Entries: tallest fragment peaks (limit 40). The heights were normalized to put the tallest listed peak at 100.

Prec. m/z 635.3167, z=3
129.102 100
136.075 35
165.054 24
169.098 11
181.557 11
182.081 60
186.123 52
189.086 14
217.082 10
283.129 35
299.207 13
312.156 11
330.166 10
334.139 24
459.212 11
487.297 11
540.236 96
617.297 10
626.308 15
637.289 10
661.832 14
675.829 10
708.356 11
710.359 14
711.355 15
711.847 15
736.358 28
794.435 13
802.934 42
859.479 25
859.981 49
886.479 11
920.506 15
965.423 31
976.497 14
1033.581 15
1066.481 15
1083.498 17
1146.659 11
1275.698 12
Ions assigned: 182.08 = y1, 283.13 = y2, 710.36 = y7, 540.24 = b4, 637.29 = b5, 736.36 = b6, 965.42 = b8, 1066.48 = b9, 626.31 = b11++, 675.83 = b12++, 711.36 = b13++, 617.30 = b11-H2O++, 312.16 = int. DPV, 136.08 = Y immonium
Peptide call: RHMDPVNDTKGVAISTY (99%)
Molecular formula: C81H130N24O27S | Precursor mass error: +1.3 ppm | Share of listed intensity explained: 41% | Protein: Rho GTPase-activating protein 39 (ARHGAP39, Q9C0H5) | Organism: Homo sapiens | Neutral mass: 1902.928 Da

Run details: Material from Homo sapiens was analysed. Proteins were digested with chymotrypsin. Peptides were fragmented with HCD and the spectra were recorded on Orbitrap Eclipse.